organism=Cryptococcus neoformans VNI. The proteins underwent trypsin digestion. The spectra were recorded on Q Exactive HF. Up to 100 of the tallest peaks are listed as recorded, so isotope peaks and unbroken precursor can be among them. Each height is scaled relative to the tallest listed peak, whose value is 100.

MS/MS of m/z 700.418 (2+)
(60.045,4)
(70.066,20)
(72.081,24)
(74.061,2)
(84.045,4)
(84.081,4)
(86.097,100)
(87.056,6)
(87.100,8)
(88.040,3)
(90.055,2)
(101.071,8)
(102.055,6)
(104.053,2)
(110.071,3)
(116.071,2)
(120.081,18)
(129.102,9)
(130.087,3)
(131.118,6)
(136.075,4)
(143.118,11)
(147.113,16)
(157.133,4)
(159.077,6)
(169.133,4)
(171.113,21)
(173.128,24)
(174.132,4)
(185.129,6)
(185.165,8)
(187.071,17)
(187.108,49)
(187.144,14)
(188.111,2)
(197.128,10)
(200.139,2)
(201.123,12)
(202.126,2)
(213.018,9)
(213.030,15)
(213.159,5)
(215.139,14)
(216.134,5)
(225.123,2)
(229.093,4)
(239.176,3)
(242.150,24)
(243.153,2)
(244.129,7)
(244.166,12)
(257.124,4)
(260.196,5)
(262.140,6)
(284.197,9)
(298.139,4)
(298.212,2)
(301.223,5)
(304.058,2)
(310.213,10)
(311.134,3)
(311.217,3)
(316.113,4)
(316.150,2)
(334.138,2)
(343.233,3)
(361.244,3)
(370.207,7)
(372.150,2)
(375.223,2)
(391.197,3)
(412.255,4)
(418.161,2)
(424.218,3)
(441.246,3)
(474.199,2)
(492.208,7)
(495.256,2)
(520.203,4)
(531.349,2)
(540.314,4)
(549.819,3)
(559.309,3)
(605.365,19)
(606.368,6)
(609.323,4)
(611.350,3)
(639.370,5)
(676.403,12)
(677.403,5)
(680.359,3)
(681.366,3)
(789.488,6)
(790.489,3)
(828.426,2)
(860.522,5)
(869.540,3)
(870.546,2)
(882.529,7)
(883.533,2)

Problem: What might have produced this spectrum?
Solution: AVLQQALAPFTLK
Confidence in the match: almost certain, 99%

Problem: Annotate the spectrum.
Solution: 147.113 y1 +K | 260.196 y2 +L | 361.244 y3 +T | 605.365 y5 +PF | 676.403 y6 +A | 789.488 y7 +L | 860.522 y8 +A | 171.113 b2 +AV | 284.197 b3 +L | 412.255 b4 +Q | 540.314 b5 +Q | 611.350 b6 +A | 129.102 y1-H2O | 130.087 y1-NH3 | 343.233 y3-H2O | 549.819 y10-H2O++ | 143.118 a2 | 370.207 internal-LQQ | 441.246 internal-LQQA | 70.066 Imm-P | 72.081 Imm-V | 74.061 Imm-T | 84.045 Imm-Q-NH3 | 84.081 Imm-K-NH3 | 86.097 Imm-L/I | 101.071 Imm-Q | 120.081 Imm-F | 87.100 Imm-L/I isotope | 606.368 y5 isotope | 677.403 y6 isotope | 790.489 y7 isotope

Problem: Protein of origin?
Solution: TMEM205-like domain-containing protein (CNAG_05682, J9VWC4), residues 2 to 14.